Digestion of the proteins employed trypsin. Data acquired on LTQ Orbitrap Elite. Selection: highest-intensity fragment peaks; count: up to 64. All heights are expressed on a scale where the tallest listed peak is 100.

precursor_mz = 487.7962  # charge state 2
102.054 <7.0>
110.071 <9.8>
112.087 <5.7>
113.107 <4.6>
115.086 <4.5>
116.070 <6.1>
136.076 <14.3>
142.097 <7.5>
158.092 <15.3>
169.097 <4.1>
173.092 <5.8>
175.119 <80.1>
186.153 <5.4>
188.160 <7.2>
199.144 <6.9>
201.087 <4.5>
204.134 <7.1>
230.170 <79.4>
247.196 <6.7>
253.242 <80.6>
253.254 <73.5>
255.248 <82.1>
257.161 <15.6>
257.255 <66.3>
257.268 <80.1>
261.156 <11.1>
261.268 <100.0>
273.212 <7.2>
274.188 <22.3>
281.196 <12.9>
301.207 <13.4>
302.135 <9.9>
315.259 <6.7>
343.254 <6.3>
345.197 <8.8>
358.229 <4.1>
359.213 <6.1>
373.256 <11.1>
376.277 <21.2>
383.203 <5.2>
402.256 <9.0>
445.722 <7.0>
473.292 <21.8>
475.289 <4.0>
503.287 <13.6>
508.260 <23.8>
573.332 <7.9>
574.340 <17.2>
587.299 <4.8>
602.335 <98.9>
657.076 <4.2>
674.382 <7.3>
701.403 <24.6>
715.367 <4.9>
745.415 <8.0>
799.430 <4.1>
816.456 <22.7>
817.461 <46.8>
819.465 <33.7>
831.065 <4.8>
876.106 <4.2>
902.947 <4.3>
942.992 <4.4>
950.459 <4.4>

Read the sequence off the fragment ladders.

Precursor record: m/z 487.7962 | charge 2+ | neutral mass 973.578 Da.

Stepping through the y ions from the C-terminus, beginning from water plus a proton (19.018):
y1 175.119: +156.101 = R
y2 274.188: +99.069 = V
y3 373.256: +99.068 = V
y5 573.332: +200.076 = a gap that could be A + E
y6 674.382: +101.050 = T
From the last y ion up to MH+: 300.20 = A with the terminal +229.16

In the b series, reading runs from the N-terminus and begins at a proton (1.007):
b1 301.207: +300.200 = A with the terminal +229.16
b2 402.256: +101.049 = T
b3 473.292: +71.036 = A
b4 602.335: +129.043 = E
b5 701.403: +99.068 = V
From the final b ion to the whole peptide (MH+ minus water): 255.17 = a gap that could be R + V

(+229.16)-ATAEVVR, calculated mass 973.576 Da, is the peptide that was matched.

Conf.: 0.98
Peaks accounted for: y(1) = 175.12; y(2) = 274.19; y(3) = 373.26; y(5) = 573.33; y(6) = 674.38; b(1) = 301.21; b(2) = 402.26; b(3) = 473.29; b(4) = 602.34; b(5) = 701.40; y(1)-NH3 = 158.09; y(2)-NH3 = 257.16; a(1) = 273.21; a(4) = 574.34; internal-TAE = 302.14; immonium E = 102.05; immonium R-NH3 = 112.09; intact tag = 230.17